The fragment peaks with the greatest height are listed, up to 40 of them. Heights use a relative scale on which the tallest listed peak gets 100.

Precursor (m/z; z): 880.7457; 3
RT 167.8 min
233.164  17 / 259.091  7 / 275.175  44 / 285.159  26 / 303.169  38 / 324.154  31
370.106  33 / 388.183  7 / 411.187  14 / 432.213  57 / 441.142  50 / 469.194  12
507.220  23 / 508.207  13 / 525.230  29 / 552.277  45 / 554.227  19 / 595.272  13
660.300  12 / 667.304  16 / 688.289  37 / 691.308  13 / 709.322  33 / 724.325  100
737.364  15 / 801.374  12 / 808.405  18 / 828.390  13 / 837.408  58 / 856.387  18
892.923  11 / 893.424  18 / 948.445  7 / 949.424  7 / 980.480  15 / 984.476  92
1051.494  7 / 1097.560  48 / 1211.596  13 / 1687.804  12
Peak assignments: [(275.175, "a2"), (285.159, "b2-H2O"), (303.169, "b2"), (324.154, "int PPE"), (411.187, "int PPES"), (432.213, "b3"), (525.230, "int PPESN"), (552.277, "y4"), (595.272, "b4"), (667.304, "y5"), (688.289, "int PPESNY"), (691.308, "b6-H2O"), (709.322, "b6"), (724.325, "y6"), (828.390, "a7"), (837.408, "y7"), (856.387, "b7"), (892.923, "y15²⁺"), (893.424, "y15²⁺ M+1"), (984.476, "y8"), (1097.560, "y9"), (1687.804, "y14")]
Leading candidate: (+42.01)-LFEYGGFPPESNYLFLGDYVDR
Est. probability: 90%
Mods: acetylation on the N-terminus; Theoretical neutral mass: 2639.2220 Da; Error: -2.6 ppm; Intensity explained: 73%; Cleavages seen: 12 of 21; Residues whose order the peaks leave open: L1-F2, P9-Y13, Y19-R22

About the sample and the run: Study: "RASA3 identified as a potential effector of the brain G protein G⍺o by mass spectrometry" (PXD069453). Biological source: Mus musculus. Sample details: material: whole brain lysate immunoprecipitate; treatment: control IgG IP; extract: gel plug in-gel tryptic digest. Proteins were cut into peptides with trypsin. Instrument: Q Exactive Plus.